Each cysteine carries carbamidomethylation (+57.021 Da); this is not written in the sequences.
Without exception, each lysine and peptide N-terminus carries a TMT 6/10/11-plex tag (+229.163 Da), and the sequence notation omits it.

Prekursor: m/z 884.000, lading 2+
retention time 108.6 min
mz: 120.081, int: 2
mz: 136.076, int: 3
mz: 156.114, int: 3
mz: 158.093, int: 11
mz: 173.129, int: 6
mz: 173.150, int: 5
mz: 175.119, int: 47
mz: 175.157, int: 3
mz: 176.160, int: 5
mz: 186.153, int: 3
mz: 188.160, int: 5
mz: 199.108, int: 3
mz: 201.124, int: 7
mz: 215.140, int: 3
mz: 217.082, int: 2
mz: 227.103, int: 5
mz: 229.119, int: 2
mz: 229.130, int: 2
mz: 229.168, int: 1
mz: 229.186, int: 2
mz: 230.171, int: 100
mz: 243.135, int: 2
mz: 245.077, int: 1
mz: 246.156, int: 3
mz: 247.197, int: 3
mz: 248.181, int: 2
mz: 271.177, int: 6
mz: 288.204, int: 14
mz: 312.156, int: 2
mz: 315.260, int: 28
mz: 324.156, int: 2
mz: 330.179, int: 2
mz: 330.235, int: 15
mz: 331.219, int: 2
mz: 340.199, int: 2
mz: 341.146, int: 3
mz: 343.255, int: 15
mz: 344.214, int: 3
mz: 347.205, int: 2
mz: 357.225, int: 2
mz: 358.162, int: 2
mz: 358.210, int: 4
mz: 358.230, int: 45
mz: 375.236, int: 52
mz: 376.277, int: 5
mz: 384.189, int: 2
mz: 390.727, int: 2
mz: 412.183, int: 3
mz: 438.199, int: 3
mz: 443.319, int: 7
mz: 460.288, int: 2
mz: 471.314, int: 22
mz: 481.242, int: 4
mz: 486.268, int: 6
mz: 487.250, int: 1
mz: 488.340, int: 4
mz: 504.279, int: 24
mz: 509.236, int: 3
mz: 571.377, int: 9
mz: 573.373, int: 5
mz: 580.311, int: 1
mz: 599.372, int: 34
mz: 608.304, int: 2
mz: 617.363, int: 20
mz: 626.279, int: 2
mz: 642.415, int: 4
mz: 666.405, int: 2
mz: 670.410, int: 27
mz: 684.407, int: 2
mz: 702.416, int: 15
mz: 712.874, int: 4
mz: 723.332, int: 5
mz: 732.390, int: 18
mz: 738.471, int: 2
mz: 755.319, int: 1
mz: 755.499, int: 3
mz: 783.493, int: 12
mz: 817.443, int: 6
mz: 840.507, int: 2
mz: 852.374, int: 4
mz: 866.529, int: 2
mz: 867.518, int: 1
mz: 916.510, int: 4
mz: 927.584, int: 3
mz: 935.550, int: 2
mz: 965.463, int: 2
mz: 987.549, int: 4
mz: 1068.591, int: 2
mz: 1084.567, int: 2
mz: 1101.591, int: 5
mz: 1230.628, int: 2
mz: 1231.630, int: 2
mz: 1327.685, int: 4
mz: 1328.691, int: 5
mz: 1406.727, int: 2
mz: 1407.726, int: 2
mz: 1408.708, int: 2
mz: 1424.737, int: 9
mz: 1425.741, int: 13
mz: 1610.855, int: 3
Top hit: IPPENAVDEILTAR [very strong, 99%]
Calculated monoisotopic mass: 1765.9777 Da | Explained intensity: 41% | Bond coverage: 13 of 13 | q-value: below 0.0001 | Neutral mass: 1765.985 Da | Residues the ladder does not order: none
Annotated peaks: 158.093 y1-NH3, 175.119 y1, 229.130 y2-NH3, 230.171 intact tag, 246.156 y2, 315.260 a1, 324.156 int PPE, 330.179 y3-NH3, 341.146 int PEN, 343.255 b1, 347.205 y3, 358.162 int DEI, 412.183 int PENA, 438.199 int PPEN, 460.288 y4, 509.236 int PPENA, 573.373 y5, 608.304 int PPENAV, 626.279 int PENAVD, 666.405 b4, 684.407 y6-H2O, 702.416 y6, 712.874 y13++, 817.443 y7, 916.510 y8, 987.549 y9, 1084.567 y10-NH3, 1101.591 y10, 1230.628 y11, 1231.630 y11 isotope, 1327.685 y12, 1328.691 y12 isotope, 1406.727 y13-H2O, 1407.726 y13-NH3, 1424.737 y13, 1425.741 y13 isotope

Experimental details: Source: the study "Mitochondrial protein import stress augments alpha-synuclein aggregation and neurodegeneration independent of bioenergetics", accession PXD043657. The sample was taken from Mus musculus. Recorded for this sample: material: spinal cord, Triton X-100 insoluble fraction; extract: 0.5% Triton X-100 insoluble fraction. Protease for the digest: trypsin. The experiment used Orbitrap Fusion Lumos as its mass spectrometer.